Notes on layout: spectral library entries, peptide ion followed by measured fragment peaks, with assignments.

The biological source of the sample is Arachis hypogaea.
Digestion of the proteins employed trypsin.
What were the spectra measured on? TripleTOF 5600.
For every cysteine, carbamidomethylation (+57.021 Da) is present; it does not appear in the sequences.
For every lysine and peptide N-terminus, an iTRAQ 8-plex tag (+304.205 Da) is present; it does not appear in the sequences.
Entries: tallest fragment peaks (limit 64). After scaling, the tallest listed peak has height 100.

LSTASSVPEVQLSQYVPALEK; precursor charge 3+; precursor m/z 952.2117
950.556  100 = b7
861.524  100 = y5
861.502  72
418.293  68 = b1
227.102  65
861.551  60
1176.631  53 = b9
932.546  48 = b7-H2O
950.519  47
326.174  43 = int(VPE)
451.327  40 = y1
833.460  36 = b6-H2O
932.523  33
861.575  32
960.601  32 = y6
454.234  30
833.486  28
932.495  27
216.100  26
454.220  26
644.447  26
305.214  25 = tag ion
922.537  23
531.378  23
746.421  22 = b5-H2O
201.183  22
580.338  20
136.077  20 = Y immonium
219.197  20
851.460  20
606.378  19 = b3
1028.536  19
860.534  18
505.322  18 = b2
567.308  18
851.498  18
852.480  18
689.336  17
677.403  16 = b4
141.100  16
451.307  16
643.342  16
1338.728  16
1275.671  16
201.124  16
341.147  16
475.235  16
693.457  16 = y3
431.274  15 = y5++
199.105  15
1125.566  14
1027.559  14
143.101  14
764.481  14 = y4
1176.598  14
1275.726  14 = b10
1403.783  13 = b11
145.107  13
143.111  13
644.484  13
904.536  12
311.169  12
590.269  12
175.119  12
Certainty: 99%